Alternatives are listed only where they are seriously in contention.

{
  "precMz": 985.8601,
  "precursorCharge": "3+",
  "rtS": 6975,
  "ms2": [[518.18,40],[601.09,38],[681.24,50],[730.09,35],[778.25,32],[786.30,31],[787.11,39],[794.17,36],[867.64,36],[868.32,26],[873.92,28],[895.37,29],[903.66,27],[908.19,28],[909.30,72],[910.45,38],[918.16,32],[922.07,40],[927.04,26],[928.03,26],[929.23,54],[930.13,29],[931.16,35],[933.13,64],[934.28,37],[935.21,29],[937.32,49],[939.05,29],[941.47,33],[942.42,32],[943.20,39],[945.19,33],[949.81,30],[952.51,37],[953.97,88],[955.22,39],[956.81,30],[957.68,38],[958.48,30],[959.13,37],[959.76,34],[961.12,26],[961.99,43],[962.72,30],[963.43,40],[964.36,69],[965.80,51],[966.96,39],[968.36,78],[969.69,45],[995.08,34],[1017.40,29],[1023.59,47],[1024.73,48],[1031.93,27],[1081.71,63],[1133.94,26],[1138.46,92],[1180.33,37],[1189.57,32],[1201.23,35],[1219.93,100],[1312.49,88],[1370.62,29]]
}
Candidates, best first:
* [TMT6plex]-YGQVTPLEIDILYQLADLYNATGR	0.90
Modifications: a TMT 6/10/11-plex tag on the N-terminus | Matched intensity: 27% | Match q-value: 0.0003 | Protein's organism: Sus scrofa | Precursor neutral mass: 2954.558 Da
Fragment ions: 518.18 = y5; 681.24 = y6; 778.25 = b5; 786.30 = b12^2; 794.17 = y7; 868.32 = b13^2; 909.30 = y8; 910.45 = y8 M+1; 1031.93 = y18-H2O^2; 1081.71 = b17^2; 1138.46 = b18^2; 1189.57 = y21^2; 1219.93 = b19^2; 1312.49 = b21^2

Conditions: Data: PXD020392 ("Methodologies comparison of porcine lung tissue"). Biological source: Sus scrofa domesticus. Sample details: material: lung tissue; tmt mix: control and hydrogen sulfide inhalation lung samples; fraction: fraction 4. Proteolysis: trypsin. Mass spectrometer: Orbitrap Fusion Lumos. Fragmentation method: CID. Fragment masses are of low resolution, good to about 0.5 m/z.